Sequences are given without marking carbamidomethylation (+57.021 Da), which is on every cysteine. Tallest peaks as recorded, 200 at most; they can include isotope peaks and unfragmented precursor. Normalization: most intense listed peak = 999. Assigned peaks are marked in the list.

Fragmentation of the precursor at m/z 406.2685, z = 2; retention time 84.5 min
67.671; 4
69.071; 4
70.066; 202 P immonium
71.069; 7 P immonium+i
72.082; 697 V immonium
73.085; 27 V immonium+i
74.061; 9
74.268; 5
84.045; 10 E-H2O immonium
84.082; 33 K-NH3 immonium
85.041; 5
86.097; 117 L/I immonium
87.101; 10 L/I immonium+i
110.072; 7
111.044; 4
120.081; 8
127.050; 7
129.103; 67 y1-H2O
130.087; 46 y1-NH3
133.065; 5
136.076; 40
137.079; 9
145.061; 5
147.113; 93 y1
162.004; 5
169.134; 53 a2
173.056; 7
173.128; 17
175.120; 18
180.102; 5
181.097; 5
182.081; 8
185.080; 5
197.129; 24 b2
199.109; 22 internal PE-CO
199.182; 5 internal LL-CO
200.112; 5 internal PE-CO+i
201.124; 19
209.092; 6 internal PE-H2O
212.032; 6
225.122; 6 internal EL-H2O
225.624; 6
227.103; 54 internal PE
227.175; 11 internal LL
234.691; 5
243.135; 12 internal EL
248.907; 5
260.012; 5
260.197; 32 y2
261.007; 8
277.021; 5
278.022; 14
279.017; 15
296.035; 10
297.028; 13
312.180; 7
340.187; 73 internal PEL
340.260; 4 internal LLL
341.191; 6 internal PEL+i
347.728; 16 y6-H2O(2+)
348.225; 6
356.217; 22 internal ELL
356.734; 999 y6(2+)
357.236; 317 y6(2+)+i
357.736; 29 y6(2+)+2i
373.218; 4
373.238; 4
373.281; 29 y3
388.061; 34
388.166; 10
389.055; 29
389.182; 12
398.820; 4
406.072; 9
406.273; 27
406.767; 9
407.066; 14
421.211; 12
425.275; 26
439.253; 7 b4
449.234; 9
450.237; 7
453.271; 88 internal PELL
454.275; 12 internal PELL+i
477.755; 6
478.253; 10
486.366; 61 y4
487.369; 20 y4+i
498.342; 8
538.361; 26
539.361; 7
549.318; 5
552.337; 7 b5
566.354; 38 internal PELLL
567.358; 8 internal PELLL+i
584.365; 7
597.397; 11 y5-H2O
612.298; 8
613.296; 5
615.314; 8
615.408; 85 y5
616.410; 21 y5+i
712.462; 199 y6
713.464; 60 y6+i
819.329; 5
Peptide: VPELLLK [secure]
Modified residues: none; Calculated monoisotopic mass: 810.5215 Da; Precursor mass error: +1.2 ppm; Explained intensity: 86%; Backbone bonds with an ion: 6 of 6; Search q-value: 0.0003; Neutral mass: 810.522 Da

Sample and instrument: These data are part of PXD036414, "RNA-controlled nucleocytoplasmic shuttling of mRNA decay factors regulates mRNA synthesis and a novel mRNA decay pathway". This sample is of Saccharomyces cerevisiae origin. The protein sample was treated with trypsin for digestion. Spectra were recorded on Q Exactive using HCD fragmentation.